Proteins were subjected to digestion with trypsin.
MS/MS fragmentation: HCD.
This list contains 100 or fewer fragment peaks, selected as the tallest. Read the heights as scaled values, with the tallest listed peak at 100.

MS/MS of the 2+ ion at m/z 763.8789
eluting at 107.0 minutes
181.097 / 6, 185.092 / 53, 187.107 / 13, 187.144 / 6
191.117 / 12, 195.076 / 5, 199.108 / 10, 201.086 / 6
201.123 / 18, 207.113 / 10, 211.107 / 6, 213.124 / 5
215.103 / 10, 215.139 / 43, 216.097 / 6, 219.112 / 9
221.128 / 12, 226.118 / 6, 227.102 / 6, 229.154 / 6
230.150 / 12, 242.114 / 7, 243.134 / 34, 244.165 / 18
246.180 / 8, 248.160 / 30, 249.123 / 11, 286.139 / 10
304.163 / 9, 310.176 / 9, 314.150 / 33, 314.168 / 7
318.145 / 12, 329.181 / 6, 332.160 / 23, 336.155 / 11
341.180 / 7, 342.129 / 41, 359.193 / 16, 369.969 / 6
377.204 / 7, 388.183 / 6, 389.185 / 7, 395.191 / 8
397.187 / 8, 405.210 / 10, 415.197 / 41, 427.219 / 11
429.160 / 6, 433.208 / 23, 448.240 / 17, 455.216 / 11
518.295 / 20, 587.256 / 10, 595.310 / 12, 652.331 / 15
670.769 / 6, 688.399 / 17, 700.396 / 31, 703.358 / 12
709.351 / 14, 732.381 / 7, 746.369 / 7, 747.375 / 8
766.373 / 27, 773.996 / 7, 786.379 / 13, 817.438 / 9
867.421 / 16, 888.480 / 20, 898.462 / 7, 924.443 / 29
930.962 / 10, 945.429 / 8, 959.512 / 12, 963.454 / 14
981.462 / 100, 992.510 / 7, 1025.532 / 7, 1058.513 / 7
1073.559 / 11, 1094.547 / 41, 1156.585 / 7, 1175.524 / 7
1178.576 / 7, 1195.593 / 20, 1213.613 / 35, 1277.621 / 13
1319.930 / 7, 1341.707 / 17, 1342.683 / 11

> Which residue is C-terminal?
Lysine, written K.

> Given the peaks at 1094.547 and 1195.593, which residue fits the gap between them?
The residue mass of threonine (T) is 101.048, which matches the gap of 101.046.

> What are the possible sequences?
PSFTLGGTGGGFAETK 99%

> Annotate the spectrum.
981.462 is y11; 185.092 is b2; 215.139 is int(TL); 415.197 is b4-H2O; 1094.547 is y12; 314.150 is b3-H2O; 248.160 is y2; 924.443 is y10; 766.373 is y8; 433.208 is b4; 332.160 is b3; 1195.593 is y13; 448.240 is y4; 359.193 is y3-H2O; 867.421 is y9; 652.331 is y6; 963.454 is y11-H2O; 709.351 is y7; 318.145 is int(SFT-H2O); 221.128 is int(FT-CO); 595.310 is y5; 191.117 is int(FA-CO); 230.150 is y2-H2O; 336.155 is int(SFT); 249.123 is int(FT); 405.210 is a4; 219.112 is int(FA); 304.163 is a3; 377.204 is y3; 1178.576 is y13-NH3; 187.144 is int(TL-CO); 201.086 is int(AE); 329.181 is int(TLGG); 216.097 is int(GGT)